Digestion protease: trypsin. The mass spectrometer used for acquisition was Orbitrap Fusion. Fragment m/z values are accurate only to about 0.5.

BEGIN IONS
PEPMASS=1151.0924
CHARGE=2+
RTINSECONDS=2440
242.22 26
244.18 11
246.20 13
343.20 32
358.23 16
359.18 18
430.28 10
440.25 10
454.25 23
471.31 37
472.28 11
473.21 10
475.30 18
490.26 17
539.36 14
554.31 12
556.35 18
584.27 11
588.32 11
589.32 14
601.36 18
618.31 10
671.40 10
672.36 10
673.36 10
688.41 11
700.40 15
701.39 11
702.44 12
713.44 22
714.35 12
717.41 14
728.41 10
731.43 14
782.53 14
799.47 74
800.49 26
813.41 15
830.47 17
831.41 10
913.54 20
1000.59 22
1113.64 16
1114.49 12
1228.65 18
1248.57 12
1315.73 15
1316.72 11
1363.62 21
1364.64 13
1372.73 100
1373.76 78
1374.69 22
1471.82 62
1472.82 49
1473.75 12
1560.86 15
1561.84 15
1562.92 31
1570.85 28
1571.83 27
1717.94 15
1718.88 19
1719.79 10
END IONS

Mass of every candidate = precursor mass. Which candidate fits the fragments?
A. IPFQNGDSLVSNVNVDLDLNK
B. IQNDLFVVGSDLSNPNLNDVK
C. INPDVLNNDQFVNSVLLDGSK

B, that is, IQNDLFVVGSDLSNPNLNDVK.

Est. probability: 99%
Annotated peaks:
| m/z | ion |
|---|---|
| 242.22 | b2 |
| 246.20 | y2 |
| 454.25 | b4-NH3 |
| 471.31 | b4 |
| 472.28 | b4 M+1 |
| 475.30 | y4 |
| 556.35 | a5 |
| 584.27 | b5 |
| 588.32 | y5 |
| 702.44 | y6 |
| 713.44 | b6-H2O |
| 731.43 | b6 |
| 782.53 | y7-NH3 |
| 799.47 | y7 |
| 800.49 | y7 M+1 |
| 813.41 | b7-NH3 |
| 830.47 | b7 |
| 831.41 | b7 M+1 |
| 913.54 | y8 |
| 1000.59 | y9 |
| 1113.64 | y10 |
| 1114.49 | y10 M+1 |
| 1228.65 | y11 |
| 1315.73 | y12 |
| 1316.72 | y12 M+1 |
| 1372.73 | y13 |
| 1373.76 | y13 M+1 |
| 1471.82 | y14 |
| 1472.82 | y14 M+1 |
| 1570.85 | y15 |
| 1571.83 | y15 M+1 |
| 1717.94 | y16 |
| 1718.88 | y16 M+1 |